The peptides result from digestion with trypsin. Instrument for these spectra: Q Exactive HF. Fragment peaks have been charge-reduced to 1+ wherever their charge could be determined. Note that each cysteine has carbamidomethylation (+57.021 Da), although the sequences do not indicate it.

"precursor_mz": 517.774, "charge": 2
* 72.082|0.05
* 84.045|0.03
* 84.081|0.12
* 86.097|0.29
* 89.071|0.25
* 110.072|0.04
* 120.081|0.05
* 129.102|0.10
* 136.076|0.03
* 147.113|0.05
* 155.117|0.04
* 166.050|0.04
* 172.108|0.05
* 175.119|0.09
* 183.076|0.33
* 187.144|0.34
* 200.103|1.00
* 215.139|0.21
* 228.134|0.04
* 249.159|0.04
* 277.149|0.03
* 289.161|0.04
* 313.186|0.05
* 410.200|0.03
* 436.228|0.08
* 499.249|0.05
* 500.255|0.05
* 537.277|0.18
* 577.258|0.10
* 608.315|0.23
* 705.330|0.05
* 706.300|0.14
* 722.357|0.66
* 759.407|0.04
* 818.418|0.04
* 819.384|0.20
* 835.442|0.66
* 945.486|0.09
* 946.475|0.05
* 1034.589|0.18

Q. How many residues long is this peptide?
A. Peptide length = 9 residues.

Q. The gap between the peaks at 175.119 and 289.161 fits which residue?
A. The spacing of 114.042 matches asparagine (N), whose residue mass is 114.043.

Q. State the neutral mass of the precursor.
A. (m/z − 1.00728) × 2 = 1033.533 Da.

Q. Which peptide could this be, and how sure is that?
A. AQINATFNR
Reliability: high
Other candidates: n/a

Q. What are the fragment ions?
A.
  200.103 b2
  722.357 y6
  835.442 y7
  183.076 b2-NH3
  86.097 immonium L/I
  608.315 y5
  537.277 y4
  175.119 y1
  945.486 y8-H2O
  436.228 y3
  120.081 immonium F
  705.330 y6-NH3
  313.186 b3
  946.475 y8-NH3
  172.108 a2
  228.134 int. IN
  289.161 y2
  818.418 y7-NH3
  84.045 immonium Q-NH3
  410.200 b4-NH3